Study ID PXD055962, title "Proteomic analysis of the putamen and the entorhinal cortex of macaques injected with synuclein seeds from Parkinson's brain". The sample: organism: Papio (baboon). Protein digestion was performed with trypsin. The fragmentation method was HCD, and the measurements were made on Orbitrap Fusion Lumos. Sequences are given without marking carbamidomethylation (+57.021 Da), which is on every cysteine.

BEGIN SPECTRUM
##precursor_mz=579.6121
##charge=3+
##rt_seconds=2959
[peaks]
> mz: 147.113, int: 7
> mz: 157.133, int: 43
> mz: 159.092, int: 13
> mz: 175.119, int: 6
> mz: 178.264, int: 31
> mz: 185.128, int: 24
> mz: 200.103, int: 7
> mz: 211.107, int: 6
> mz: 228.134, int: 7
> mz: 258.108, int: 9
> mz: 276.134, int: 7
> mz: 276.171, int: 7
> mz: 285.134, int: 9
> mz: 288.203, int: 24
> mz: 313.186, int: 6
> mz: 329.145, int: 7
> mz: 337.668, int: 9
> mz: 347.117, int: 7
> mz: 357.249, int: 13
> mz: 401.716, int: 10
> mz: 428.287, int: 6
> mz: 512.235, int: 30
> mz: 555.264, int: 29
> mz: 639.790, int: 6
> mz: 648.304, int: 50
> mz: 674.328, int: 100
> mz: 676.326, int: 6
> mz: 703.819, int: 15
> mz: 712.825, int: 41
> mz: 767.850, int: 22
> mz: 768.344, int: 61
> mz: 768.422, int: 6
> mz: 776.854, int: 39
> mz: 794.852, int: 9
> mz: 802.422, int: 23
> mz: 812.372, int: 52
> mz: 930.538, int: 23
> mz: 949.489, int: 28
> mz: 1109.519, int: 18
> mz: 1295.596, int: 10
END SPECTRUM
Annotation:
ion	m/z
y1+ +R	175.119
y2+ +I	288.203
y5+ +PCE	674.328
y5++	337.668
y6+ +K	802.422
y6++	401.716
y7+ +F	949.489
y8+ +C	1109.519
y8++	555.264
y9+ +W	1295.596
y9++	648.304
y10++ +E	712.825
y11++ +Q	776.854
y12++ +A	812.372
b2+ +LA	185.128
b3+ +Q	313.186
y9-NH3++	639.790
y10-H2O++	703.819
y11-H2O++	767.850
y11-NH3++	768.344
a2+	157.133
internal-AQ	200.103
internal-QE	258.108
internal-FK	276.171
internal-AQE	329.145
internal-WC	347.117
Imm-W	159.092
Peptide matches:
1. LAQEWCFKPCEIR, confident, 99%
Modified residues: only the fixed ones | Theoretical neutral mass: 1735.8174 Da | Precursor error: -1.7 ppm | Matched intensity: 81% | Bond coverage: 10 of 12 | Observed mass: 1735.814 Da